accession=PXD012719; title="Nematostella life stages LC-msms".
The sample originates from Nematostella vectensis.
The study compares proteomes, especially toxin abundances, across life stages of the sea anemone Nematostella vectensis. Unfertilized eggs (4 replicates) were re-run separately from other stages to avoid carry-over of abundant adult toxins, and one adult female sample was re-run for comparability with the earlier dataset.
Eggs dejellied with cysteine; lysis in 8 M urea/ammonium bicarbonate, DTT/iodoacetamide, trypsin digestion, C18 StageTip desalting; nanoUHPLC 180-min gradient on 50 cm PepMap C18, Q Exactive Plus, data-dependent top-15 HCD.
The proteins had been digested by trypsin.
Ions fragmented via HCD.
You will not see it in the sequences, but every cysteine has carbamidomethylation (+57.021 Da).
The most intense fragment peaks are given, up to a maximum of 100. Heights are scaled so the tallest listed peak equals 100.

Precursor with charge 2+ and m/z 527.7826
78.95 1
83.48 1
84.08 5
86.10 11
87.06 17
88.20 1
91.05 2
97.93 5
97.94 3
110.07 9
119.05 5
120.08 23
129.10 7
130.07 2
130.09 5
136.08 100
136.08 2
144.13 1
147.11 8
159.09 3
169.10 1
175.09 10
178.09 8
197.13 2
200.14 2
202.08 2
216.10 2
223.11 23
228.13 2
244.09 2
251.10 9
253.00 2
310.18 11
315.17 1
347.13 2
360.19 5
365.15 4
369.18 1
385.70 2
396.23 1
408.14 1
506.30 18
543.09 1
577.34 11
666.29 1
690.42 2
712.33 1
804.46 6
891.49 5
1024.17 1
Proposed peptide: YSNLAPVYK
Posterior probability: 99%
PTMs: none
Elemental formula: C50H75N11O14
Monoisotopic mass: 1053.5495 Da
Mass error: +1.1 ppm
Share of listed intensity explained: 74%
Bond coverage: 7 of 8
From protein: Failed axon connections homolog (NEMVEDRAFT_v1g98829, A7RZI7)
Taxon: Nematostella vectensis
Ion assignments: immonium K-NH3 (84.08), immonium L/I (86.10), immonium N (87.06), y1-H2O (129.10), y1-NH3 (130.09), immonium Y (136.08), y1 (147.11), int AP (169.10), int PV (197.13), int NL-CO (200.14), int SN (202.08), a2 (223.11), int NL (228.13), b2 (251.10), y2 (310.18), int SNL (315.17), b3-H2O (347.13), int PVY (360.19), b3 (365.15), int NLAP (396.23), y4 (506.30), y5 (577.34), y6 (690.42), y7 (804.46), y8 (891.49)